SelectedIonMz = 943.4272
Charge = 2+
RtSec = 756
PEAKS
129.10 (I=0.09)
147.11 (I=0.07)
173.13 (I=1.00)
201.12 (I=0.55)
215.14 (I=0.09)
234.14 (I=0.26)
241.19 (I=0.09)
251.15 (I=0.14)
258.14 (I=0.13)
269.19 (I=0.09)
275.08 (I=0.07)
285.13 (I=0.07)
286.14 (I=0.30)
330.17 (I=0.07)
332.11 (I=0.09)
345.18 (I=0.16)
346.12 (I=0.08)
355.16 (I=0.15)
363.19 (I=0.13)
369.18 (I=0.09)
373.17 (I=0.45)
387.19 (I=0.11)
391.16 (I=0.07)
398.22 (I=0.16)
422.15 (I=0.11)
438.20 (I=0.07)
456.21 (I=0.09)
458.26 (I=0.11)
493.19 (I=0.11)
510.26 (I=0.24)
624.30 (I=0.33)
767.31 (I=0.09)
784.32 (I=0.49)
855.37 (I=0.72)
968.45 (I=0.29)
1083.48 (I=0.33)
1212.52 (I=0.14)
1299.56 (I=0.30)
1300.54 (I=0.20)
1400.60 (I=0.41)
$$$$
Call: SLGDLTSEDIAC[Carbamidomethyl]NFESK (confidence 99%)
Mass error: -0.7 ppm | Cleavages seen: 15 of 16
Ions assigned: [(147.11, "y1"), (234.14, "y2"), (363.19, "y3"), (510.26, "y4"), (624.30, "y5"), (784.32, "y6"), (855.37, "y7"), (968.45, "y8"), (1083.48, "y9"), (1212.52, "y10"), (1299.56, "y11"), (1400.60, "y12"), (201.12, "b2"), (258.14, "b3"), (373.17, "b4"), (129.10, "y1-H2O"), (345.18, "y3-H2O"), (767.31, "y6-NH3"), (355.16, "b4-H2O"), (173.13, "a2"), (215.14, "internal LT"), (275.08, "internal C[Carbamidomethyl]N"), (286.14, "internal LGD"), (330.17, "internal DLT"), (332.11, "internal SED"), (346.12, "internal AC[Carbamidomethyl]N"), (387.19, "internal GDLT"), (391.16, "internal NFE"), (422.15, "internal C[Carbamidomethyl]NF"), (493.19, "internal AC[Carbamidomethyl]NF")]

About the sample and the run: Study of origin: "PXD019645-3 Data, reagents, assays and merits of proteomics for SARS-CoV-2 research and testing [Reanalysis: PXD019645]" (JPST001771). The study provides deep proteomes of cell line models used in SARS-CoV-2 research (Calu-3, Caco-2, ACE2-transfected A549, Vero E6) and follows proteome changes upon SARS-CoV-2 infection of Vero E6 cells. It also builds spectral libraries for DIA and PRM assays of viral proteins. Conditions of this sample: material: cells. Protein cleavage by trypsin. The measurements were made on Orbitrap Fusion Lumos.